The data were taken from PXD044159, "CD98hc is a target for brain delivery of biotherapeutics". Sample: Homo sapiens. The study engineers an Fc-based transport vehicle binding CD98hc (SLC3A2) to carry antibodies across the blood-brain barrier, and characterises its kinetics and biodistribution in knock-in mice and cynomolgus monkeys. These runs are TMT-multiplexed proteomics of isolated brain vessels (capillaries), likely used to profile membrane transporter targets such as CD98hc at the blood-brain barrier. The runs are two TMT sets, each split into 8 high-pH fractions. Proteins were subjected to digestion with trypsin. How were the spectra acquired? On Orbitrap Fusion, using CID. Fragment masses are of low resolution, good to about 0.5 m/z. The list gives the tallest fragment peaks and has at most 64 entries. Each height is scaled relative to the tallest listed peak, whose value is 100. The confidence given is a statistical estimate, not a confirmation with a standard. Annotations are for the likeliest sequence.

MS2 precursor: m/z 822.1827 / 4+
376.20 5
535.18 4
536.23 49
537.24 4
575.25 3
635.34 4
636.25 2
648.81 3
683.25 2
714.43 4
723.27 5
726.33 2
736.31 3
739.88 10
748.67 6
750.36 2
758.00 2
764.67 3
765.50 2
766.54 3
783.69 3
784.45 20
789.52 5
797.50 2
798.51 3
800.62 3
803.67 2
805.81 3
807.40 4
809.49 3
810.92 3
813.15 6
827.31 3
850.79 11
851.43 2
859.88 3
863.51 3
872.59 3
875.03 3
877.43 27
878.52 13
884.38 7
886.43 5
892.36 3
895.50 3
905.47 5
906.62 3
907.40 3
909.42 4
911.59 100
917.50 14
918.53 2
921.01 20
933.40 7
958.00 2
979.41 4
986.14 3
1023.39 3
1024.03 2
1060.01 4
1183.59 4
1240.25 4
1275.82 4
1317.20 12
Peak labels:
  376.20 y1+
  536.23 y2+
  635.34 y3+
  736.31 y4+
  807.40 y5+
  859.88 y13++
  895.50 y14++
  784.45 b12++
  877.43 b13++
  921.01 b14++
  1183.59 b19++
  1240.25 b20++
  1275.82 b21++
  850.79 y13-H2O++
  739.88 b11-H2O++
  1317.20 b22-H2O++
  537.24 y2+ M+1
Candidates:
#1 [TMT6plex]-LQGHQDQIFSLAWSPDGQQLATVC[Carbamidomethyl]K[TMT6plex], 0.99
PTMs: a TMT 6/10/11-plex tag on the N-terminus, carbamidomethylation on C24 and a TMT 6/10/11-plex tag on K25; Molecular formula: C140[13C]8H231N37[15N]2O43S; Precursor error: -0.0 ppm; Matched intensity: 40%; Cleavages seen: 10 of 24; Protein match: Coronin-7 (CORO7, P57737); Organism: Homo sapiens; Order not fixed by the main ion series: L1-L11, P15-Q19